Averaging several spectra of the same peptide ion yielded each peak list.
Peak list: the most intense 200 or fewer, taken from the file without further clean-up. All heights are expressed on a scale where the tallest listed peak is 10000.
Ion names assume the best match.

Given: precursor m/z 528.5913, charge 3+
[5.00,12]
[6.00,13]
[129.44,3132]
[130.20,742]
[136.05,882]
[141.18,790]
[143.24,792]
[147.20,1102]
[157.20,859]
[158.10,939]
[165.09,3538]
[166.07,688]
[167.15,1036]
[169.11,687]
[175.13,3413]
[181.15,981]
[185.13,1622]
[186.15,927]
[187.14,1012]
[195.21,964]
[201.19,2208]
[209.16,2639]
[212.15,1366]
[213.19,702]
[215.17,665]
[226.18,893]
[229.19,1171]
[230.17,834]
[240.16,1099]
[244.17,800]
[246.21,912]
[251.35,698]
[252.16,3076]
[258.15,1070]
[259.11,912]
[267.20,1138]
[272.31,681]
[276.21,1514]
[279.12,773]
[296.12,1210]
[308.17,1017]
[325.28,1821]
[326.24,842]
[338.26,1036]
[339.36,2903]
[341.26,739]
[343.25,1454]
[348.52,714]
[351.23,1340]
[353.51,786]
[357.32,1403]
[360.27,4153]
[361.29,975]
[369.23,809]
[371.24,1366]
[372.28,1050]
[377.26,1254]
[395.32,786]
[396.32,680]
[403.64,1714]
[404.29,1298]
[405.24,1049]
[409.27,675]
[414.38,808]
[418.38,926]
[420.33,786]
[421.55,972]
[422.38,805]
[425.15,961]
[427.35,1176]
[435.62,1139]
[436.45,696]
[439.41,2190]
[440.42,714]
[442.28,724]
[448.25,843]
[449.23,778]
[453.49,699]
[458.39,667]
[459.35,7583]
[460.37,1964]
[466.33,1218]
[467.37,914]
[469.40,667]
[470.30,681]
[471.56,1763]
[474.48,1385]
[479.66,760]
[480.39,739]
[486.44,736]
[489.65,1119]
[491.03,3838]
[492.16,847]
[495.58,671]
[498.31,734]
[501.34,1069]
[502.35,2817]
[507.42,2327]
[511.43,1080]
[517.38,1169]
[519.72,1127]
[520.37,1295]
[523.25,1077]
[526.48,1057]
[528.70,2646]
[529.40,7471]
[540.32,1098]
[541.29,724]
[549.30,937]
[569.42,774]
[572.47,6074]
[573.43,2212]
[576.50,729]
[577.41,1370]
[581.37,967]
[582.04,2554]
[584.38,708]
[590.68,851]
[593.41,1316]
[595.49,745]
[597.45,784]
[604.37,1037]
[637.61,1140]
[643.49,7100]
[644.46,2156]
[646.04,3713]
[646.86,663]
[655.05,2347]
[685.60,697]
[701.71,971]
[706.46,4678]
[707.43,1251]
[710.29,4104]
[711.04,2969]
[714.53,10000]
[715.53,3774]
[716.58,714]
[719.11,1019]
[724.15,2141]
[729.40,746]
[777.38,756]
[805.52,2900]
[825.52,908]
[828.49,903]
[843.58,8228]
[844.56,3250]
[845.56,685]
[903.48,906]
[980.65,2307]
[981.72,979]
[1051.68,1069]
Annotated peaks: {"175.13": "y1+ +R", "246.21": "y2+ +A", "360.27": "y3+ +N", "459.35": "y4+ +V", "572.47": "y5+ +L", "643.49": "y6+ +A", "714.53": "y7+ +A", "843.58": "y8+ +E", "980.65": "y9+ +H", "491.03": "y9++", "1051.68": "y10+ +A", "526.48": "y10++", "590.68": "y11++ +Q", "655.05": "y12++ +E", "719.11": "y13++ +Q", "276.21": "b2+ +M[Oxidation]Q", "604.37": "b5+ +EQA", "371.24": "b6++ +H", "471.56": "b8++ +EA", "157.20": "y1-H2O+", "229.19": "y2-NH3+", "343.25": "y3-NH3+", "442.28": "y4-NH3+", "258.15": "b2-H2O+", "377.26": "a3+", "361.29": "y3+ 13C", "460.37": "y4+ 13C", "573.43": "y5+ 13C", "644.46": "y6+ 13C", "715.53": "y7+ 13C", "844.56": "y8+ 13C", "981.72": "y9+ 13C"}
Best match: M[Oxidation]QEQAHEAALVNAR [99%]
Chemical formula: C64H106N22O23S
Monoisotopic mass: 1582.7522 Da
Backbone bonds with an ion: 13 of 13
Stretches of unproven order: none

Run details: The sample derives from Zea mays. Fragmentation = HCD. MS2 resolution: low (0.5 m/z tolerance).